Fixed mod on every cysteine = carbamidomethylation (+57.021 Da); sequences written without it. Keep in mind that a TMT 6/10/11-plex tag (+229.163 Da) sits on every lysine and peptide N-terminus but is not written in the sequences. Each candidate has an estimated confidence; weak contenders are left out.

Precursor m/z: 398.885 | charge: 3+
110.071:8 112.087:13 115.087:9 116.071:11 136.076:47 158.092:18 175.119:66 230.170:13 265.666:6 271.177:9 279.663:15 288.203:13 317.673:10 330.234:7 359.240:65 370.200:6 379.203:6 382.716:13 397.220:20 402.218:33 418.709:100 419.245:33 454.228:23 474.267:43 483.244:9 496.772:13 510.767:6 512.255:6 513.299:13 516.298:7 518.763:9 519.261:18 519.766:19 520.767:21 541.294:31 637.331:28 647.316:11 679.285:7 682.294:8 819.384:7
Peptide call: GDRYDALR (confident)
PTMs: only the fixed ones
Formula: C48[13C]4H84N15[15N]O16
Explained intensity: 69%
Bonds covered: 6 of 7
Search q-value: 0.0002
Precursor neutral mass: 1193.633 Da
Residues whose order the peaks leave open: G1-D2
What each peak is: y1 175.119, y2 288.203, y3 359.240, y4 474.267, y5 637.331, y6(2+) 397.220, b2 402.218, b3(2+) 279.663, b5(2+) 418.709, b6(2+) 454.228, b7(2+) 510.767, y1-NH3 158.092, y2-NH3 271.177, b3-NH3 541.294, b5-NH3 819.384, immonium R-NH3 112.087, immonium Y 136.076, intact tag 230.170

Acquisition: Organism of origin: Homo sapiens. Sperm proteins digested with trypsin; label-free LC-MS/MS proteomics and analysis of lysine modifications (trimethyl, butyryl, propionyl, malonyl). Sample conditions: material: sperm from semen; clinical group: normal. Protease: trypsin. How were the spectra acquired? On Orbitrap Fusion, using HCD.